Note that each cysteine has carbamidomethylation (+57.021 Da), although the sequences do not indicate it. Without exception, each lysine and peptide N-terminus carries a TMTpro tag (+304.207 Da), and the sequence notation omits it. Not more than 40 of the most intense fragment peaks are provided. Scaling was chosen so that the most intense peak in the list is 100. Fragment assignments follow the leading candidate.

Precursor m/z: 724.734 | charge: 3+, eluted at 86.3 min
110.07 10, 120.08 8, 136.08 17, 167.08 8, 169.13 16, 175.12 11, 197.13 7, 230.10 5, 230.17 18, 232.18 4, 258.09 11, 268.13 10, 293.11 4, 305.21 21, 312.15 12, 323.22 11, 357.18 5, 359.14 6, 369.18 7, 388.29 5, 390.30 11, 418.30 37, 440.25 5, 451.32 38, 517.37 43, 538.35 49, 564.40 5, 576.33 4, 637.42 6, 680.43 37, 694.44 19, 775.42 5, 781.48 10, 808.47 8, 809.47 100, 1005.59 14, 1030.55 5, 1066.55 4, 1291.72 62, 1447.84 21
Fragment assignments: 136.08 (Imm-Y), 169.13 (internal-PV-CO), 197.13 (internal-PV), 230.10 (internal-PC-CO), 258.09 (internal-PC), 293.11 (internal-YE), 305.21 (cleaved tag), 312.15 (internal-PVD), 359.14 (internal-PCT), 369.18 (internal-PVDG), 390.30 (a1), 418.30 (b1), 451.32 (y1), 517.37 (b2), 538.35 (y2), 637.42 (y3), 680.43 (b3), 694.44 (y4), 781.48 (a4), 809.47 (b4), 1005.59 (y7), 1066.55 (b6)
Leading candidate: LVYEPCTPVDGVSK - very strong, 99%
Theoretical neutral mass: 2171.1793 Da
Matched intensity: 70%
Cleavages seen: 10 of 13
Order not fixed by the main ion series: P5-C6, P8-D10

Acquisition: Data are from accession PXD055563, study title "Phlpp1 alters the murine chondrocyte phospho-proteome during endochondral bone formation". Species sampled: Mus musculus. Sample conditions: material: chondrocytes; extract: total protein (unenriched); fraction: 06. Protease: trypsin. The instrument was Orbitrap Fusion Lumos.